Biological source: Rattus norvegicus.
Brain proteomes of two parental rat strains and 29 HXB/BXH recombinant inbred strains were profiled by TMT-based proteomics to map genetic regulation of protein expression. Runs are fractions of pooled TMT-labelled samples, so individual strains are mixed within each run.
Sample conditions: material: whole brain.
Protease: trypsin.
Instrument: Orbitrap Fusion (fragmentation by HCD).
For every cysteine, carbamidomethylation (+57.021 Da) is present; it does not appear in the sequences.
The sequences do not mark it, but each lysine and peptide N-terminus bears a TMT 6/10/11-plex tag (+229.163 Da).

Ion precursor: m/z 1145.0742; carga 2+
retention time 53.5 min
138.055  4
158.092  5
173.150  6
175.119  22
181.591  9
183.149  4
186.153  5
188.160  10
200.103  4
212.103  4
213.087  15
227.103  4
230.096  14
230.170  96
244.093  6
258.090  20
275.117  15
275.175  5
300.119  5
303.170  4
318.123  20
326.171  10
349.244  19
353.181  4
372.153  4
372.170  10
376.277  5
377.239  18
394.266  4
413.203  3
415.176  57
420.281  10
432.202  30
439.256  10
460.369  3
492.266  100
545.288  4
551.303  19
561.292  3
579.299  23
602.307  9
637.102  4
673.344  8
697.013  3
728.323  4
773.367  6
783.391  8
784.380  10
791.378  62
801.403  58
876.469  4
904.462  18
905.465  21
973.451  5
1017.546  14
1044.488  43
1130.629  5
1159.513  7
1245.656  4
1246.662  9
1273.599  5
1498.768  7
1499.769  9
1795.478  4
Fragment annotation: b2 (492.266), whole tag (230.170), b5 (791.378), y7 (801.403), y3-NH3 (415.176), y10 (1044.488), y3 (432.202), b3 (579.299), y1 (175.119), int(PC) (258.090), y2-NH3 (318.123), a1 (349.244), a3 (551.303), b1 (377.239), b6 (904.462), int(PD) (213.087), int(PC-CO) (230.096), b7 (1017.546), int(PDL) (326.171), int(PDLL) (439.256), y7-NH3 (784.380), y5 (602.307), y14 iso1 (1499.769), y6 (673.344), y11 (1159.513), y14 (1498.768), b5-H2O (773.367), int(DQ) (244.093), y9 (973.451), y1-NH3 (158.092), b8 (1130.629), int(DSP) (300.119), int(QA) (200.103), b9 (1245.656), int(AGDQ) (372.153), y4 (545.288), a6 (876.469), b3-H2O (561.292), int(SPDL) (413.203)
Best match: FDSPDLLLDAGDQAGLPCR (prob. 99%)
Error: +1.2 ppm
Intensity explained: 83%
Protein: F-box/WD repeat-containing protein 5 (Fbxw5, Q4KLI9)
Protein positions: 260-278
Species: Rattus norvegicus
Observed mass: 2288.134 Da
Order not shown by the fragments: P4-D5, G11-D12, P17-C18